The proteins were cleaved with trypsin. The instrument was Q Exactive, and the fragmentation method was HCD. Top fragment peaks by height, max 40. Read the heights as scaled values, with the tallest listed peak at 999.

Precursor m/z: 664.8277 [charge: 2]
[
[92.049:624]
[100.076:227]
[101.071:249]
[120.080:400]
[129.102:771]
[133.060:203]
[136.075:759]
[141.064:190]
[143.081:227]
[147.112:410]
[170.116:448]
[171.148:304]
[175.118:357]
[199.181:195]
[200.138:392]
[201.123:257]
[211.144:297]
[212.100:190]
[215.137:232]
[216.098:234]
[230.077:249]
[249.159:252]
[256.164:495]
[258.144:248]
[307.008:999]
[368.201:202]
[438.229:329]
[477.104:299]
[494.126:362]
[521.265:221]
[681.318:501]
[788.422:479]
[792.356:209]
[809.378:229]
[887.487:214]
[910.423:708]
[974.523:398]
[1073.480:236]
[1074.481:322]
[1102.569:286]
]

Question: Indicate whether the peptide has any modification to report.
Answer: No modifications to list.

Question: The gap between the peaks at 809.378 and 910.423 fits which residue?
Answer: Peak-to-peak difference 101.045; matches threonine (T), residue mass 101.048.

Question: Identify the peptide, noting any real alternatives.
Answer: AALYTQAGDYQK
Estimated confidence: high

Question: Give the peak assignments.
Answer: y1-18 (129.102); imm(Y) (136.075); y8 (910.423); y6 (681.318); b3 (256.164); y1 (147.112); y3 (438.229); imm(Q) (101.071); y2-17 (258.144); y9 (1073.480); y7 (809.378); b2 (143.081); y7-17 (792.356)